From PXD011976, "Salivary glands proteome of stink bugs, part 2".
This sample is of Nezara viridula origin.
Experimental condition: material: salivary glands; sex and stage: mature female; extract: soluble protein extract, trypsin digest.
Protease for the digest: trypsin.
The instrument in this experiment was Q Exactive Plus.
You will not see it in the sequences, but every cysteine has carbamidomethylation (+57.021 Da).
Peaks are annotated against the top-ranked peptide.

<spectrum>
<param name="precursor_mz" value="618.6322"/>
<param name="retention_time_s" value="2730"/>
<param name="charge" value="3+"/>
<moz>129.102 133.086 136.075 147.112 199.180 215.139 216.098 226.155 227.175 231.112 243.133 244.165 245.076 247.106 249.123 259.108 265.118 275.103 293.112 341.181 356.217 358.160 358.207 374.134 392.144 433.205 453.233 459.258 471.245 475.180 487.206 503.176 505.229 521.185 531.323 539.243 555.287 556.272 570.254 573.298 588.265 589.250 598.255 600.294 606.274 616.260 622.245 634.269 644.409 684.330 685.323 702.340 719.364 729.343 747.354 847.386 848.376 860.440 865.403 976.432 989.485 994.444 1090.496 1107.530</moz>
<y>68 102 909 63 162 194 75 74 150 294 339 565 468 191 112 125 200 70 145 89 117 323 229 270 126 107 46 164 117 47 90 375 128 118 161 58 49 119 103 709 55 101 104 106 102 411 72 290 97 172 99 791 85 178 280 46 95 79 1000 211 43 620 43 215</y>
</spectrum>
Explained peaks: 147.11 -> y1 +K; 244.17 -> y2 +P; 358.21 -> y3 +N; 459.26 -> y4 +T; 573.30 -> y5 +N; 702.34 -> y6 +E; 865.40 -> y7 +Y; 433.21 -> y7²⁺; 994.44 -> y8 +E; 1107.53 -> y9 +L; 392.14 -> b3 +EFD; 521.19 -> b4 +E; 634.27 -> b5 +L; 747.35 -> b6 +L; 860.44 -> b7 +L; 989.49 -> b8 +E; 129.10 -> y1-H2O; 226.16 -> y2-H2O; 341.18 -> y3-NH3; 555.29 -> y5-H2O; 556.27 -> y5-NH3; 684.33 -> y6-H2O; 847.39 -> y7-H2O; 848.38 -> y7-NH3; 976.43 -> y8-H2O; 1090.50 -> y9-NH3; 259.11 -> b2-H2O; 374.13 -> b3-H2O; 503.18 -> b4-H2O; 616.26 -> b5-H2O; 729.34 -> b6-H2O; 249.12 -> a2; 606.27 -> a5; 199.18 -> int LL-CO; 215.14 -> int EL-CO; 216.10 -> int NT; 227.18 -> int LL; 243.13 -> int EL; 245.08 -> int DE; 265.12 -> int EY-CO; 275.10 -> int EY-H2O; 293.11 -> int EY; 356.22 -> int ELL; 358.16 -> int DEL; 471.25 -> int DELL; 505.23 -> int FDEL; 136.08 -> Imm-Y
Candidates:
#1 EFDELLLEYENTNPK: secure
Mods: none; Molecular formula: C83H124N18O30; Monoisotopic mass: 1852.8731 Da; Precursor mass error: +0.9 ppm; Matched intensity: 86%; Cleavages seen: 12 of 14; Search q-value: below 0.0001; From protein: alpha-glucosidase (NEZAVI_LOCUS11507, A0A9P0MRX4); Location: 276-290; Protein's organism: Nezara viridula; Order not fixed by the main ion series: E1-D3